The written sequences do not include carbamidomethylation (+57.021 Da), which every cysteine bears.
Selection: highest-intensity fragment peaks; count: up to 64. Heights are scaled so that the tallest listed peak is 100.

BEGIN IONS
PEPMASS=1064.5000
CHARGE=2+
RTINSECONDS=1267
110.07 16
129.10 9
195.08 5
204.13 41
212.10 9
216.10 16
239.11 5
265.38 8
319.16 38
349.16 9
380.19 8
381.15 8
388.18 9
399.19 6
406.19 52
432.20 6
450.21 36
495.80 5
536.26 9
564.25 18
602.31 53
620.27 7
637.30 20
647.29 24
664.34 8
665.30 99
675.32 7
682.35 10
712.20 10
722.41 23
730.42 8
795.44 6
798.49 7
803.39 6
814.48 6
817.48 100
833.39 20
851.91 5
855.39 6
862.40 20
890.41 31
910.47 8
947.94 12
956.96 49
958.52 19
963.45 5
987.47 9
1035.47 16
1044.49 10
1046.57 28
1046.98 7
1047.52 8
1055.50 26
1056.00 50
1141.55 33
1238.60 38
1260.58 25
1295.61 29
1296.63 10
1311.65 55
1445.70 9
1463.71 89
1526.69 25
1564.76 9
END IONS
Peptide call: SQPNHTPAGPPGPSSNPVSN[Deamidated]GK
ID confidence: 0.98
Calculated monoisotopic mass: 2126.9981 Da; Mass error: -5.9 ppm; Cleavages seen: 12 of 21; From protein: SOSS complex subunit B1 (NABP2, Q9BQ15); Neutral mass: 2126.985 Da
Fragment ions:
imm. H 110.07
y1-H2O 129.10
y2 204.13
int(PN) 212.10
b2 216.10
int(HT) 239.11
y3 319.16
int(PNH) 349.16
y4-H2O 388.18
int(PVSN[Deamidated]) 399.19
y4 406.19
int(PNHT) 450.21
a5 536.26
b5 564.25
y6 602.31
a6 637.30
b6-H2O 647.29
b6 665.30
y15-NH3 2+ 675.32
y8 803.39
b8 833.39
b9 890.41
y20 2+ 956.96
y11 1044.49
precursor-H2O 2+ 1055.50
precursor-NH3 2+ 1056.00
b13 1238.60
y14 1295.61
y16-H2O 1445.70
y16 1463.71
b16 1526.69
y17 1564.76

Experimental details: The sample was taken from Homo sapiens. Sample details: strain: HEK293; material: cells; extract: total proteome; method: SILAC labelling; fraction: 12. The proteins underwent trypsin digestion. Tandem mass spectra were obtained by HCD.